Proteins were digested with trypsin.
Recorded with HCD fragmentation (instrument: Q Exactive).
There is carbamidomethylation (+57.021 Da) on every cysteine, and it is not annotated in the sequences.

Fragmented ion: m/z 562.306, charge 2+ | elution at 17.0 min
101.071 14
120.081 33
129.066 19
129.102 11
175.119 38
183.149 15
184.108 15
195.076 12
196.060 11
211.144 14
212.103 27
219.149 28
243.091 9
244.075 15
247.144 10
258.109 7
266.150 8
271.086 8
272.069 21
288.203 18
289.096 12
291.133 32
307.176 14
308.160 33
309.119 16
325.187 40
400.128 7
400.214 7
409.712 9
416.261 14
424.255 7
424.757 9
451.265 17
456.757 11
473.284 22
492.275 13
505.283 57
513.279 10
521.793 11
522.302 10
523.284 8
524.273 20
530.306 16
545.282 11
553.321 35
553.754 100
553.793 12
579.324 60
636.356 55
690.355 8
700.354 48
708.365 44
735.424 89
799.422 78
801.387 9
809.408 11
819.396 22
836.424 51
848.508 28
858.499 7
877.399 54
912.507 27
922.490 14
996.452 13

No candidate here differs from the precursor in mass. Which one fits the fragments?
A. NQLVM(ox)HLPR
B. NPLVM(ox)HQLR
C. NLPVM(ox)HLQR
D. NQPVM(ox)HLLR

Final answer: B, NPLVM(ox)HQLR.

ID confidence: 99%
Assigned peaks: 735.424 y6-CH4SO, 799.422 y6, 505.283 y8++, 636.356 y5-CH4SO, 700.354 y5, 325.187 b3, 175.119 y1, 553.321 y4, 308.160 b3-NH3, 848.508 y7-CH4SO, 212.103 b2, 912.507 y7, 473.284 y8-CH4SO++, 288.203 y2, 530.306 precursor-CH4SO++, 184.108 a2, 101.071 Imm-Q, 416.261 y3, 307.176 b3-H2O, 195.076 b2-NH3, 553.793 precursor-NH3++, 456.757 y7++, 424.757 y7-CH4SO++, 424.255 b4, 400.214 y6++